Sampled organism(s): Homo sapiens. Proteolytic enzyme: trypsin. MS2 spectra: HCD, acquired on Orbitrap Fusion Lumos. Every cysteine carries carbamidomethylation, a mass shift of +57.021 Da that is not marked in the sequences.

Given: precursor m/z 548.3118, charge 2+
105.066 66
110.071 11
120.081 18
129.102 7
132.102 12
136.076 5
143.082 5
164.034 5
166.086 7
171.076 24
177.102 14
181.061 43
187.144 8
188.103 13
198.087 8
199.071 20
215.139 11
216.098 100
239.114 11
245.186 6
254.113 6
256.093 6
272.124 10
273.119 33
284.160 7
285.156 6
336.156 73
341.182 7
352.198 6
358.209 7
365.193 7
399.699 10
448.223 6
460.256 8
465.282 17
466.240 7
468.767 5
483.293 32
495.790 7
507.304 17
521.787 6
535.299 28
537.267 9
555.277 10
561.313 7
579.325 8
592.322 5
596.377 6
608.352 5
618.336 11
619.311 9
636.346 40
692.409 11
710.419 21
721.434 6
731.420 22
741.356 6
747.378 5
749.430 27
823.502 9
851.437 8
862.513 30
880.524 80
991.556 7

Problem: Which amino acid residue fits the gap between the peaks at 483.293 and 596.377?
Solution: The residue matching the gap of 113.084 is leucine or isoleucine (L/I), residue mass 113.084.

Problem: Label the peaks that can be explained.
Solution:
132.102,y1 +L
245.186,y2 +L
483.293,y4 +HT
596.377,y5 +L
710.419,y6 +N
823.502,y7 +L
880.524,y8 +G
216.098,b2 +SQ
273.119,b3 +G
851.437,b8
465.282,y4-H2O
692.409,y6-H2O
862.513,y8-H2O
991.556,y9-NH3
495.790,y9-H2O++
198.087,b2-H2O
199.071,b2-NH3
256.093,b3-NH3
188.103,a2
187.144,internal TL-CO
215.139,internal TL
239.114,internal HT
285.156,internal GLN
352.198,internal LHT
365.193,internal NLH
466.240,internal NLHT
110.071,immonium H

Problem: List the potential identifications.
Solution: SQGLNLHTLL (very high)

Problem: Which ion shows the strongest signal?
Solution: At m/z 216.098 the ion is b2, which denotes the first 2 residues (SQ), charge 1+.

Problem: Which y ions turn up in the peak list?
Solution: y1, y2, y4, y5, y6, y7 and y8.

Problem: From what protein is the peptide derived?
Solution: Basement membrane-specific heparan sulfate proteoglycan core protein (HSPG2, P98160), residues 4043 to 4052.